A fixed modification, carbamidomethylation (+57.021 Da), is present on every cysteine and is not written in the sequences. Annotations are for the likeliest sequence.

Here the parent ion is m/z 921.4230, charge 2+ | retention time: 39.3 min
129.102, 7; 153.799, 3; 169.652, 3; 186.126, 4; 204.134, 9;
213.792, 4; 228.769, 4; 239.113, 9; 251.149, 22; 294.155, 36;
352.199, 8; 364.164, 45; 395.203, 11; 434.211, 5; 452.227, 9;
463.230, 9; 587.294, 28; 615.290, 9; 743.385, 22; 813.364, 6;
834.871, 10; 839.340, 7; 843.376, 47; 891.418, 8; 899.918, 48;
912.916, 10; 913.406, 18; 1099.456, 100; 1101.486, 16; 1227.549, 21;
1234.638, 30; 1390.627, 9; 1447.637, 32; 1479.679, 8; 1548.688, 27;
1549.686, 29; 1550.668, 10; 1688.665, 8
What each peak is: {"y2": 204.134, "y3": 364.164, "y4": 463.230, "y7": 839.340, "y9": 1099.456, "y10": 1227.549, "y11": 1390.627, "y12": 1447.637, "y13": 1548.688, "y14++": 843.376, "b2": 294.155, "b3": 395.203, "b4": 452.227, "b5": 615.290, "b6": 743.385, "y2-H2O": 186.126, "y14-NH3++": 834.871, "b4-H2O": 434.211, "a1": 129.102, "a5": 587.294, "p-NH3++": 912.916, "HT internal": 239.113, "y13 isotope": 1549.686}
Best match: (carb)-IHTGYKPYSCEVCGK - very high
Modified residues: carbamylation on the N-terminus
Chemical formula: C79H120N22O25S2
Theoretical neutral mass: 1840.8236 Da
Precursor mass error: +4.2 ppm
Matched intensity: 72%
Cleavages seen: 10 of 14
From protein: Zinc finger and BTB domain-containing protein 14 (ZBTB14, O43829)
Residues: 326-340
Observed mass: 1840.831 Da

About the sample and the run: Organism(s): Homo sapiens. Experimental condition: strain: U2OS; treatment: untreated; time: 0 h; extract: His10-SUMO-2 conjugate purification (denaturing). Proteolytic enzyme: trypsin. Fragmentation = HCD.